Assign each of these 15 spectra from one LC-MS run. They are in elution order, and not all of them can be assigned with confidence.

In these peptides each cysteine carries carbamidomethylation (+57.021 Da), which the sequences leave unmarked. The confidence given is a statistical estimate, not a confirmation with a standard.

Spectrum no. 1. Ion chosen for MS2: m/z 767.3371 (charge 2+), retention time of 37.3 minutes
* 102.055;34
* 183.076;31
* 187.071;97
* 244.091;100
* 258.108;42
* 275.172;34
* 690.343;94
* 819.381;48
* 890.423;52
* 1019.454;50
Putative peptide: ADNKDADNKDADNK (confidence 60%)
Precursor neutral mass: 1532.660 Da
Peaks accounted for: 187.071 b(2) | 690.343 y(6)

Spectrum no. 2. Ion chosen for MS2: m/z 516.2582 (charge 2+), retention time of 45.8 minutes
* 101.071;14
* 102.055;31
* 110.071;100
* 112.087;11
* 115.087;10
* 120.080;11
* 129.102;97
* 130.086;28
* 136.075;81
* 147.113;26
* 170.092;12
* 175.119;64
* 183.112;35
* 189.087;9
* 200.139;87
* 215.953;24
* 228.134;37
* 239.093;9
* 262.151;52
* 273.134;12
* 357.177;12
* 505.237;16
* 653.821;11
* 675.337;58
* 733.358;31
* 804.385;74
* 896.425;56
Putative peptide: NLEAVQDSR (confidence 99%)
Mass error: -2.4 ppm | Matched intensity: 45% | Precursor neutral mass: 1030.502 Da
Peaks accounted for: 200.139 a(2) | 804.385 y(7) | 175.119 y(1) | 675.337 y(6) | 262.151 y(2) | 228.134 b(2) | 102.055 Imm-E | 505.237 y(4) | 101.071 Imm-Q | 357.177 b(3) | 112.087 Imm-R-NH3

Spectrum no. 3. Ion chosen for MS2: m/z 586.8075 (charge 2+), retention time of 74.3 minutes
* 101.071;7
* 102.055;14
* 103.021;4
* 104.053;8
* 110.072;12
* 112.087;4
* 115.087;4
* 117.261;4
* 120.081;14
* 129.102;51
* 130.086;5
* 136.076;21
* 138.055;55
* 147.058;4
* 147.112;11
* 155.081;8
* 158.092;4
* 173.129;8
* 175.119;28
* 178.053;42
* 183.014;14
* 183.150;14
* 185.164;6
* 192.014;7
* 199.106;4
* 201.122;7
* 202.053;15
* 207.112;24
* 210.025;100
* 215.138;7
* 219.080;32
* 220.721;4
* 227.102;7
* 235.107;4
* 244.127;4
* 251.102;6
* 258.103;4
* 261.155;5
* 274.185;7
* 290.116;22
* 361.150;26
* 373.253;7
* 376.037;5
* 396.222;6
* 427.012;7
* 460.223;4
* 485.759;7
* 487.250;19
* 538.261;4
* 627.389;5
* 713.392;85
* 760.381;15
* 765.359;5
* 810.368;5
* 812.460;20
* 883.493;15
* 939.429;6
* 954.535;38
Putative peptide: AM[Oxidation]AAVPQDVVR (confidence 99%)
Mass error: -1.3 ppm | Matched intensity: 36% | Precursor neutral mass: 1171.600 Da
Peaks accounted for: 713.392 y(6) | 954.535 y(9) | 219.080 b(2) | 175.119 y(1) | 361.150 b(4) | 290.116 b(3) | 812.460 y(7) | 883.493 y(8) | 104.053 Imm-M | 155.081 b(2)-CH4SO | 373.253 y(3) | 101.071 Imm-Q | 274.185 y(2) | 396.222 b(5)-CH4SO | 460.223 b(5) | 158.092 y(1)-NH3 | 112.087 Imm-R-NH3

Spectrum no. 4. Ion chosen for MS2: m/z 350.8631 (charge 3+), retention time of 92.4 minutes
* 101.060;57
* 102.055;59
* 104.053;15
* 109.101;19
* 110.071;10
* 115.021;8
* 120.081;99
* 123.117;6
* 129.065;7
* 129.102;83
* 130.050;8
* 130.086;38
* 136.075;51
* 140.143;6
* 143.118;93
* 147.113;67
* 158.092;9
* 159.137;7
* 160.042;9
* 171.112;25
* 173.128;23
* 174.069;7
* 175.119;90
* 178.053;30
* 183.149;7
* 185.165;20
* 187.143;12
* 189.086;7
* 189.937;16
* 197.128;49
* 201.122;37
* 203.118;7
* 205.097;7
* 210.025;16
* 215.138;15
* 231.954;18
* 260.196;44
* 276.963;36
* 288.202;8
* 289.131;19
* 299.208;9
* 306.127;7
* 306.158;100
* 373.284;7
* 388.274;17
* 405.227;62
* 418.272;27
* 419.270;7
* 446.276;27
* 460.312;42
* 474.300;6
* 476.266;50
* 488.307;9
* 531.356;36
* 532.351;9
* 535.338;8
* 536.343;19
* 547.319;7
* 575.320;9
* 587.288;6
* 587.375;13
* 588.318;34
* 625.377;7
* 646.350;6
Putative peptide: KIGFEAVMR (confidence 99%)
Mass error: -1.6 ppm | Matched intensity: 34% | Precursor neutral mass: 1049.567 Da
Peaks accounted for: 306.158 y(2) | 120.081 Imm-F | 175.119 y(1) | 405.227 y(3) | 102.055 Imm-E | 476.266 y(4) | 446.276 b(4) | 289.131 y(2)-NH3 | 104.053 Imm-M | 299.208 b(3) | 158.092 y(1)-NH3 | 575.320 b(5) | 547.319 a(5) | 203.118 y(3)²⁺ | 587.288 y(5)-H2O | 646.350 b(6)

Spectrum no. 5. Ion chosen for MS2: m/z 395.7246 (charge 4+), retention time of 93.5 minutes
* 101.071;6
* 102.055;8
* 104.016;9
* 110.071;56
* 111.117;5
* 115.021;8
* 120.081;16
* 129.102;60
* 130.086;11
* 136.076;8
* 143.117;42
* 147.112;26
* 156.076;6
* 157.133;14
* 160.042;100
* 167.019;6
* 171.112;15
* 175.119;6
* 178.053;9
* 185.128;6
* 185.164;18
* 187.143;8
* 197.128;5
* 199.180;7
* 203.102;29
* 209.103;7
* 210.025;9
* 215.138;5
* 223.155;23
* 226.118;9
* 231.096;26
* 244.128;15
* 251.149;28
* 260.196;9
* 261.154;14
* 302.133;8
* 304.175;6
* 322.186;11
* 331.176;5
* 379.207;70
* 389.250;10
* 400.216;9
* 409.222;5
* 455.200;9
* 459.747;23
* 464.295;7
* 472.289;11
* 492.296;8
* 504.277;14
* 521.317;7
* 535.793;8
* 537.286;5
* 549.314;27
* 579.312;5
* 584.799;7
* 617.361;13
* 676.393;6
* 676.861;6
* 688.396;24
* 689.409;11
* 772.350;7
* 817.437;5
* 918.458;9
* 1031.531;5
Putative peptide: HLAGLGLTEAIDKNK (confidence 99%)
Mass error: -2.3 ppm | Matched intensity: 67% | Precursor neutral mass: 1578.869 Da
Peaks accounted for: 379.207 b(4) | 129.102 y(1)-H2O | 110.071 Imm-H | 143.117 internal GL-CO | 203.102 internal TE-CO | 251.149 b(2) | 549.314 b(6) | 147.112 y(1) | 231.096 internal TE | 688.396 y(6) | 459.747 y(8)²⁺ | 223.155 a(2) | 244.128 y(2)-NH3 | 171.112 internal GL | 504.277 y(4) | 261.154 y(2) | 157.133 internal LA-CO | 617.361 y(5) | 130.086 y(1)-NH3 | 322.186 b(3) | 389.250 y(3) | 400.216 y(7)-H2O²⁺ | 302.133 internal TEA | 102.055 Imm-E | 492.296 b(5) | 535.793 y(10)-H2O²⁺ | 187.143 internal LT-CO | 521.317 a(6) | 464.295 a(5) | 304.175 b(3)-H2O | 185.128 internal LA | 817.437 y(7) | 197.128 internal LT-H2O | 215.138 internal LT | 409.222 y(7)²⁺

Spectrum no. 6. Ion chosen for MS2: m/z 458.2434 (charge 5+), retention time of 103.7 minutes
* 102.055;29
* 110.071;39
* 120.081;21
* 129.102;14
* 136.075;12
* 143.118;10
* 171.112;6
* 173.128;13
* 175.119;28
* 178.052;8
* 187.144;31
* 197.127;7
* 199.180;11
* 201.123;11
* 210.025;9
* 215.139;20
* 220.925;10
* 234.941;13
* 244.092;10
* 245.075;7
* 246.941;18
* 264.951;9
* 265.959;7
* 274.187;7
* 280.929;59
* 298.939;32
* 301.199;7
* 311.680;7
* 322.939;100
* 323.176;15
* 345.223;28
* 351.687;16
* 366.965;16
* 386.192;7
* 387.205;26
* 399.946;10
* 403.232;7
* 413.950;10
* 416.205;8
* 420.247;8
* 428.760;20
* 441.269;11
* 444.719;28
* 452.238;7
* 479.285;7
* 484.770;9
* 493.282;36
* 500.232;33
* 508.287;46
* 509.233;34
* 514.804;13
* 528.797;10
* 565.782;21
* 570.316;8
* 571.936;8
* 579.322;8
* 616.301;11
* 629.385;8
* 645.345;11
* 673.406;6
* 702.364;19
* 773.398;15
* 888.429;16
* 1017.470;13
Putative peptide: KHHLIINEATLEDAGHYAVR (confidence 99%)
Mass error: -2.7 ppm | Matched intensity: 59% | Precursor neutral mass: 2286.181 Da
Peaks accounted for: 508.287 y(4) | 110.071 Imm-H | 493.282 b(8)²⁺ | 509.233 y(9)²⁺ | 500.232 y(9)-H2O²⁺ | 187.144 internal TL-CO | 102.055 Imm-E | 175.119 y(1) | 444.719 y(8)²⁺ | 345.223 y(3) | 387.205 y(7)²⁺ | 565.782 y(10)²⁺ | 428.760 b(7)²⁺ | 215.139 internal TL | 702.364 y(6) | 351.687 y(6)²⁺ | 888.429 y(8) | 773.398 y(7) | 323.176 y(5)²⁺ | 1017.470 y(9) | 136.075 Imm-Y | 645.345 y(5) | 616.301 y(11)²⁺ | 528.797 b(9)²⁺ | 143.118 internal AV-CO | 244.092 internal NE | 484.770 b(8)-NH3²⁺ | 629.385 b(5) | 579.322 b(10)²⁺ | 420.247 b(7)-NH3²⁺ | 570.316 b(10)-H2O²⁺ | 245.075 internal ED | 274.187 y(2) | 386.192 b(3)-NH3 | 197.127 internal TL-H2O | 171.112 internal AV

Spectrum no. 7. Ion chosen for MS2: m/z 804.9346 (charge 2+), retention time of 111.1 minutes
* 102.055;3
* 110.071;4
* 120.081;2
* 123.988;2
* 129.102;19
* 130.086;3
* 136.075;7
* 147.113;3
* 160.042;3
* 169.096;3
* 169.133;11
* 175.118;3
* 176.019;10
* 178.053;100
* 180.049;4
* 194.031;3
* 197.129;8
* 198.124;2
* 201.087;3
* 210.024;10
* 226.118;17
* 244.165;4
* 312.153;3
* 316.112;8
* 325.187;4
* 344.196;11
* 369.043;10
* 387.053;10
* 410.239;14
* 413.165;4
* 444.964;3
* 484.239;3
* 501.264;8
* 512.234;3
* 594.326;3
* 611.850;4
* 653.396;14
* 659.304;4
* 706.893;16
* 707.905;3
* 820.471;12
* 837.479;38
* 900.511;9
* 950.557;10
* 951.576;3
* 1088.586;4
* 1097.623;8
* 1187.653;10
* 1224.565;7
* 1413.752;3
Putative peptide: AEDPVFLPSPPSKPK (confidence 99%)
Mass error: -0.8 ppm | Matched intensity: 35% | Precursor neutral mass: 1607.855 Da
Peaks accounted for: 837.479 y(8) | 129.102 y(1)-H2O | 410.239 y(8)-H2O²⁺ | 653.396 y(6) | 344.196 internal PVF | 950.557 y(9) | 1097.623 y(10) | 316.112 b(3) | 659.304 b(6) | 244.165 y(2) | 413.165 b(4) | 512.234 b(5) | 147.113 y(1) | 201.087 b(2) | 594.326 internal PSPPSK | 102.055 Imm-E | 312.153 internal DPV | 484.239 a(5) | 130.086 y(1)-NH3 | 120.081 Imm-F

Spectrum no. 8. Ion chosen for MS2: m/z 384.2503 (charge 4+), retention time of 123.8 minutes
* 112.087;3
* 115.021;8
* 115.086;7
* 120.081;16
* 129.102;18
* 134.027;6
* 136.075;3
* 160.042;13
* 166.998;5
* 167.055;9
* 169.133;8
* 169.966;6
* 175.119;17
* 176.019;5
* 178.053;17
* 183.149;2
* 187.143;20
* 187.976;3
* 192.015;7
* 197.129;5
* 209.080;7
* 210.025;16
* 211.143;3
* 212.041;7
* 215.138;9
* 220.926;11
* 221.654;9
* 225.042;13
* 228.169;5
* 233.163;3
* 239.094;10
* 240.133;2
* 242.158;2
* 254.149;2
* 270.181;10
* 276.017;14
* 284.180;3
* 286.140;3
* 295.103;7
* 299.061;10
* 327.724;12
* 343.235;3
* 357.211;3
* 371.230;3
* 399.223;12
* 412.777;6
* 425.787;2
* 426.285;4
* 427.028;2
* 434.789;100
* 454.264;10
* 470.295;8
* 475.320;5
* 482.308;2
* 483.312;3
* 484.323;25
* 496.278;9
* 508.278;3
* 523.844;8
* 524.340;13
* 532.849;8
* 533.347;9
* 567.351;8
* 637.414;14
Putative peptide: VKELPVTLLRPLR (confidence 99%)
Mass error: -3.0 ppm | Matched intensity: 49% | Precursor neutral mass: 1532.972 Da
Peaks accounted for: 434.789 y(7)²⁺ | 484.323 y(8)²⁺ | 187.143 internal TL-CO | 175.119 y(1) | 637.414 y(5)-NH3 | 524.340 internal PVTLL | 327.724 y(5)²⁺ | 215.138 internal TL | 533.347 y(9)²⁺ isotope | 470.295 b(4) | 532.849 y(9)²⁺ | 523.844 y(9)-H2O²⁺ | 567.351 b(5) | 169.133 internal PV-CO | 475.320 y(8)-H2O²⁺ | 197.129 internal PV | 228.169 b(2) | 371.230 internal KEL | 112.087 Imm-R-NH3 | 284.180 b(5)²⁺ | 211.143 b(2)-NH3 | 357.211 b(3) | 425.787 y(7)-H2O²⁺

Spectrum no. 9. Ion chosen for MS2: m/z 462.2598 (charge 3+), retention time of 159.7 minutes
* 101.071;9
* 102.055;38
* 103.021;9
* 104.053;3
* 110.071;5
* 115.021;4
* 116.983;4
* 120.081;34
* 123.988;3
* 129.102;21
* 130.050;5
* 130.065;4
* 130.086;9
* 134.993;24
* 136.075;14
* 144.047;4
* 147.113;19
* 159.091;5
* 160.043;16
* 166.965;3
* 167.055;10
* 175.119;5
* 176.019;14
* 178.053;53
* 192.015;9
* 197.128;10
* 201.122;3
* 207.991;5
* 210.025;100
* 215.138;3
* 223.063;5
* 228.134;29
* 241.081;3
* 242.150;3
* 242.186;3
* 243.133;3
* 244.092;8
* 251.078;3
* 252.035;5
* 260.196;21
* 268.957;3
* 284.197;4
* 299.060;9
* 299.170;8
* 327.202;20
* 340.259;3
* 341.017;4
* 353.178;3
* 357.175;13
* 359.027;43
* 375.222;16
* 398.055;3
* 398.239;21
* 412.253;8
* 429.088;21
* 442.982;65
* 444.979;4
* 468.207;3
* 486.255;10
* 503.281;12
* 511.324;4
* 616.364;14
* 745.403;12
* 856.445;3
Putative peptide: VQVALEELQDLK (confidence 99%)
Mass error: -2.4 ppm | Matched intensity: 35% | Precursor neutral mass: 1383.758 Da
Peaks accounted for: 102.055 Imm-E | 228.134 b(2) | 129.102 y(1)-H2O | 260.196 y(2) | 398.239 b(4) | 327.202 b(3) | 147.113 y(1) | 375.222 y(3) | 616.364 y(5) | 357.175 internal LQD | 745.403 y(6) | 503.281 y(4) | 486.255 y(4)-NH3 | 101.071 Imm-Q | 130.086 y(1)-NH3 | 412.253 internal QVAL | 299.170 internal QVA | 511.324 b(5) | 284.197 internal VAL | 856.445 y(7)-H2O | 242.186 y(2)-H2O

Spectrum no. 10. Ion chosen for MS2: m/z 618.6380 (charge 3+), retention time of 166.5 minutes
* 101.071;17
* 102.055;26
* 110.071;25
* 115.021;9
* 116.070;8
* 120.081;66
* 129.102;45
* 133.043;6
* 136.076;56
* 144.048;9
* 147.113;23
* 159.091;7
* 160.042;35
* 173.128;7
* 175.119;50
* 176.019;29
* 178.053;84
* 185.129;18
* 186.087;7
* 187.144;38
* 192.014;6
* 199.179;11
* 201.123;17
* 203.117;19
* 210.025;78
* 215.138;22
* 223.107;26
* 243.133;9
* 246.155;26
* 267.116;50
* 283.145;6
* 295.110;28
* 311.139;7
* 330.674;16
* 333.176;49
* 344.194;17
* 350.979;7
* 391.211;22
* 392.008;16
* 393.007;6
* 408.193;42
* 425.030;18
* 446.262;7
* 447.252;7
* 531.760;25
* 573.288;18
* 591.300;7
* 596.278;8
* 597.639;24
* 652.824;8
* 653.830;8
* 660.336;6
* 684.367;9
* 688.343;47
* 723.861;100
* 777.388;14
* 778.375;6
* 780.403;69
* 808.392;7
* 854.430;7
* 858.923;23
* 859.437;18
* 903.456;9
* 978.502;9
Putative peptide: M[Oxidation]FLAALESSLDREAER (confidence 99%)
Mass error: -3.6 ppm | Matched intensity: 37% | Precursor neutral mass: 1852.892 Da
Peaks accounted for: 723.861 y(13)²⁺ | 780.403 y(14)²⁺ | 120.081 Imm-F | 267.116 a(2) | 175.119 y(1) | 688.343 y(12)²⁺ | 408.193 b(3) | 295.110 b(2) | 102.055 Imm-E | 531.760 y(9)²⁺ | 344.194 b(3)-CH4SO | 330.674 y(5)²⁺ | 596.278 y(10)²⁺ | 652.824 y(11)²⁺ | 660.336 y(5)

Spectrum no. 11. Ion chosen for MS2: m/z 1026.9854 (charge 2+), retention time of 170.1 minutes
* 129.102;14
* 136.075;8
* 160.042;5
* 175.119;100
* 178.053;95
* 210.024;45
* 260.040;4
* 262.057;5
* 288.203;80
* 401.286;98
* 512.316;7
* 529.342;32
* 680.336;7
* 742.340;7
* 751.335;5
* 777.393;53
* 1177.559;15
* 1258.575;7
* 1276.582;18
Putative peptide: YRVPFYM[Oxidation]STDCESILR (confidence 90%)
Mass error: +5.7 ppm | Matched intensity: 59% | Precursor neutral mass: 2051.956 Da
Peaks accounted for: 175.119 y(1) | 401.286 y(3) | 288.203 y(2) | 777.393 y(6) | 1276.582 b(10) | 136.075 Imm-Y

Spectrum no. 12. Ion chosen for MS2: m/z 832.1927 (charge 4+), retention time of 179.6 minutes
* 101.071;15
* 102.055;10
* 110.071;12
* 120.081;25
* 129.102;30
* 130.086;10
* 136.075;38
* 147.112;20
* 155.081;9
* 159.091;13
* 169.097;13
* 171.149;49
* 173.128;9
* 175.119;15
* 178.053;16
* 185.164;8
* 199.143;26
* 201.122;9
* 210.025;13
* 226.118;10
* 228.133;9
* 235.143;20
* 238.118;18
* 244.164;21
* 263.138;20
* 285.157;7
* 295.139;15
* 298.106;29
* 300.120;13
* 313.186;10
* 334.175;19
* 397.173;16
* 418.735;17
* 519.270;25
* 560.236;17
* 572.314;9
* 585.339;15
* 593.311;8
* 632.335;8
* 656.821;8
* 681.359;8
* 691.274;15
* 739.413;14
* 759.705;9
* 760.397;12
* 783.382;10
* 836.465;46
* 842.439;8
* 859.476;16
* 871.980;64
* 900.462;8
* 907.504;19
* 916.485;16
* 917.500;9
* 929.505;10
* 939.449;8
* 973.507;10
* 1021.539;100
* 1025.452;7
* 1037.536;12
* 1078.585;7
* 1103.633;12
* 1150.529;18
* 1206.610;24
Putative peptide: VYAINAAGVGPASLPSDPVTARDPVAPPGPPFPK (confidence 90%)
Mass error: -2.7 ppm | Matched intensity: 60% | Precursor neutral mass: 3324.742 Da
Peaks accounted for: 1021.539 y(20)²⁺ | 871.980 y(17)²⁺ | 836.465 y(8) | 136.075 Imm-Y | 129.102 y(1)-H2O | 120.081 Imm-F | 244.164 y(2) | 263.138 b(2) | 235.143 a(2) | 147.112 y(1) | 907.504 y(9) | 334.175 b(3) | 418.735 y(8)²⁺ | 916.485 b(10) | 859.476 b(9) | 397.173 internal PSDP | 585.339 y(5) | 739.413 y(7) | 169.097 internal PA | 300.120 internal PSD | 1103.633 y(11) | 760.397 b(8) | 226.118 internal GPA | 929.505 y(18)²⁺ | 130.086 y(1)-NH3 | 173.128 internal SL-CO | 228.133 internal IN | 155.081 internal GP | 201.122 internal SL | 593.311 internal PPGPPF | 681.359 y(20)³⁺ | 632.335 b(6) | 842.439 b(9)-NH3 | 285.157 internal AGVG

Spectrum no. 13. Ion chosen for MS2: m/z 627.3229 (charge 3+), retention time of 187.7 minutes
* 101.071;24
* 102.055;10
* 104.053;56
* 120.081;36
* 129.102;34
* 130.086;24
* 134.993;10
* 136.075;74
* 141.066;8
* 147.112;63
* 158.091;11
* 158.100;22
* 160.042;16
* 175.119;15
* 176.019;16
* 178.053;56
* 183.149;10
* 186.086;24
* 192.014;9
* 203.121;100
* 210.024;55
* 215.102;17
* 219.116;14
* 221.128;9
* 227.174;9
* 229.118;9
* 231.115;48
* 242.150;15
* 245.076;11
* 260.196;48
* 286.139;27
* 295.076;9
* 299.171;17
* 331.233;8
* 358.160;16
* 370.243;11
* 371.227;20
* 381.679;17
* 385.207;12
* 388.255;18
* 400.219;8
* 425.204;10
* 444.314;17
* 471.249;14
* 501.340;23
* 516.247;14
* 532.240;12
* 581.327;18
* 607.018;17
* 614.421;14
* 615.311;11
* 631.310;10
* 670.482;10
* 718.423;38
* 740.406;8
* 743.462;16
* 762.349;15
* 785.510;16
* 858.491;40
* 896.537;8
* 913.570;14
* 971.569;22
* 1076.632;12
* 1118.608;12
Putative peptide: MVVDAVM[Oxidation]M[Oxidation]LDELLQLK (confidence 98%)
Mass error: -1.9 ppm | Matched intensity: 49% | Precursor neutral mass: 1878.947 Da
Peaks accounted for: 203.121 a(2) | 147.112 y(1) | 104.053 Imm-M | 260.196 y(2) | 231.115 b(2) | 858.491 y(7) | 129.102 y(1)-H2O | 286.139 internal VDA | 101.071 Imm-Q | 130.086 y(1)-NH3 | 501.340 y(4) | 971.569 y(8) | 371.227 y(3)-NH3 | 388.255 y(3) | 743.462 y(6) | 358.160 internal LDE | 762.349 b(7) | 516.247 b(5) | 614.421 y(5) | 385.207 internal VVDA | 1118.608 y(9) | 370.243 y(3)-H2O | 615.311 b(6) | 102.055 Imm-E

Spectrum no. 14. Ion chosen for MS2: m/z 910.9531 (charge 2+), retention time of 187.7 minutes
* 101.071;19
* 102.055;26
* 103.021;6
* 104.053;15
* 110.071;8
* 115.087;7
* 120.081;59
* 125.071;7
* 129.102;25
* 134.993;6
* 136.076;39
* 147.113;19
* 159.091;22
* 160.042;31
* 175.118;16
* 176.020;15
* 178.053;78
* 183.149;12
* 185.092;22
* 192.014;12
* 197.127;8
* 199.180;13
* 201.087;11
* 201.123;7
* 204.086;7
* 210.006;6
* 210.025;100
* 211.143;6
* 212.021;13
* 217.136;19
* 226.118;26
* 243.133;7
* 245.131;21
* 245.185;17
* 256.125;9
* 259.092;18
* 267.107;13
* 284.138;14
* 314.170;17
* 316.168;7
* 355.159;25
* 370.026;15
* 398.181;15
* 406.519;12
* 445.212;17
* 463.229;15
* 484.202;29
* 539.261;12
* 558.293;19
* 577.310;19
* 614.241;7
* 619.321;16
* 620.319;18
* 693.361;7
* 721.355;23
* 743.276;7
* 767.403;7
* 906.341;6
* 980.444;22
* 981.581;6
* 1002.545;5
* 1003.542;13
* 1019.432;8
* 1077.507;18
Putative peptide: MLAELYGSDPQEELII (confidence 99%)
Mass error: +0.2 ppm | Matched intensity: 22% | Precursor neutral mass: 1819.892 Da
Peaks accounted for: 136.076 Imm-Y | 102.055 Imm-E | 721.355 b(6) | 980.444 b(9) | 245.131 b(2) | 101.071 Imm-Q | 558.293 b(5) | 217.136 a(2) | 445.212 b(4) | 245.185 y(2) | 104.053 Imm-M | 693.361 a(6) | 316.168 b(3)

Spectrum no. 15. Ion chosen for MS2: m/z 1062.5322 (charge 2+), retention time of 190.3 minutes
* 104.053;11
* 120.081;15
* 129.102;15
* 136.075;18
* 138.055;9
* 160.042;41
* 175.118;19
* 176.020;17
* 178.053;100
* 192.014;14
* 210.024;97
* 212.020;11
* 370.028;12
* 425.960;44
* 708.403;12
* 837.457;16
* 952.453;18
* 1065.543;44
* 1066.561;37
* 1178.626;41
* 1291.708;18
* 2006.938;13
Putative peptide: GDMSEAELLILDEFTTLAR (confidence 90%)
Mass error: +2.0 ppm | Matched intensity: 31% | Precursor neutral mass: 2123.050 Da
Peaks accounted for: 1065.543 y(9) | 1178.626 y(10) | 175.118 y(1) | 1291.708 y(11) | 952.453 y(8) | 837.457 y(7) | 120.081 Imm-F | 708.403 y(6) | 104.053 Imm-M

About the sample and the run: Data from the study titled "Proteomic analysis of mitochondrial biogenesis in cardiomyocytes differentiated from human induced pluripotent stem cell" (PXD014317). The study covers Homo sapiens and Mus musculus. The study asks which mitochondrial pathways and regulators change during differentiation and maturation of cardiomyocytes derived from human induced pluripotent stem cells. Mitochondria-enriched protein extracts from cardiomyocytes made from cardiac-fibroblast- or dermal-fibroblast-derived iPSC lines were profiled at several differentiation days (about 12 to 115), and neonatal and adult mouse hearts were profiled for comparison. Sample details: material: heart; time: neonatal (postnatal day 1); extract: mitochondria-enriched protein extract. The proteins had been digested by trypsin. MS instrument: Q Exactive.